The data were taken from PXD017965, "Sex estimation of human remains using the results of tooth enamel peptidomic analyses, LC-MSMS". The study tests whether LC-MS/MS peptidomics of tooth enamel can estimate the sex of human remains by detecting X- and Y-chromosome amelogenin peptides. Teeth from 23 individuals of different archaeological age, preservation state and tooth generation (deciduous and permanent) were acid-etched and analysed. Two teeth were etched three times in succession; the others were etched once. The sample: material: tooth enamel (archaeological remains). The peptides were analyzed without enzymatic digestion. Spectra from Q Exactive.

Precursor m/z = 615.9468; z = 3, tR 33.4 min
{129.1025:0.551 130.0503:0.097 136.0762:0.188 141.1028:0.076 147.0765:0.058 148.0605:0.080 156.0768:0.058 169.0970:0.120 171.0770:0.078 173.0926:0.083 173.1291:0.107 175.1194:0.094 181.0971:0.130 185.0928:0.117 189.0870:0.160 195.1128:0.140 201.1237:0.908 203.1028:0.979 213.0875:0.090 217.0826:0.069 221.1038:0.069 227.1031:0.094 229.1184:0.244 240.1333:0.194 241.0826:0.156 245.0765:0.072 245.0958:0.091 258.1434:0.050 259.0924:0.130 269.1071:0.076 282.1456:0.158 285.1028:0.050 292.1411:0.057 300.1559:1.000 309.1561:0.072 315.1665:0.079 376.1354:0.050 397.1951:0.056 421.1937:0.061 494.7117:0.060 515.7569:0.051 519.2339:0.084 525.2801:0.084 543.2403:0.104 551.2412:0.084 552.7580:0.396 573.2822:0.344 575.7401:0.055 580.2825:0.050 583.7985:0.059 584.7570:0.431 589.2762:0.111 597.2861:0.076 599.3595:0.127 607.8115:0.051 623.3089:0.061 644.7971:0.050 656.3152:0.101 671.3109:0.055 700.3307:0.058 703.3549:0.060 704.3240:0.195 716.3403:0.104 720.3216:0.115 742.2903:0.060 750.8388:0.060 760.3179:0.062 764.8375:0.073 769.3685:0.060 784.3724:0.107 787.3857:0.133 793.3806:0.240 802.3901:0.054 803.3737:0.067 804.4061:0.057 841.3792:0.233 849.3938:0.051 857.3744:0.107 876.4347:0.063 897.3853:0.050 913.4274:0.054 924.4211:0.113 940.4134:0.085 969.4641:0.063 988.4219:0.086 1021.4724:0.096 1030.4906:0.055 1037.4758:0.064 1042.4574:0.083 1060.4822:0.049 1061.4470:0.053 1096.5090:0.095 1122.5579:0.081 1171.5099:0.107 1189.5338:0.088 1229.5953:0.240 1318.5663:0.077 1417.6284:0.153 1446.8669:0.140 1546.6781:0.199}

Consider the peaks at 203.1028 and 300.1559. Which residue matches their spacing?
It works out to 97.0531, which fits proline (P) (residue mass 97.0528).

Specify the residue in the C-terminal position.
Serine, S.

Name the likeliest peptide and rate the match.
DIEKETAKDEEEEPPS (99%)

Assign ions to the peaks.
185.09 y(2)-H2O
201.12 a(2)
203.10 y(2)
229.12 b(2)
282.15 y(3)-H2O
300.16 y(3)
315.17 int. AKD
515.76 b(9)++
580.28 b(10)++
597.29 b(5)-H2O
644.80 b(11)++
716.34 b(6)
764.84 b(13)-H2O++
769.37 b(7)-H2O
787.39 b(7)
1417.63 b(12)
1546.68 b(13)

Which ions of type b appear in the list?
b2, b6, b7, b9, b10, b11, b12 and b13.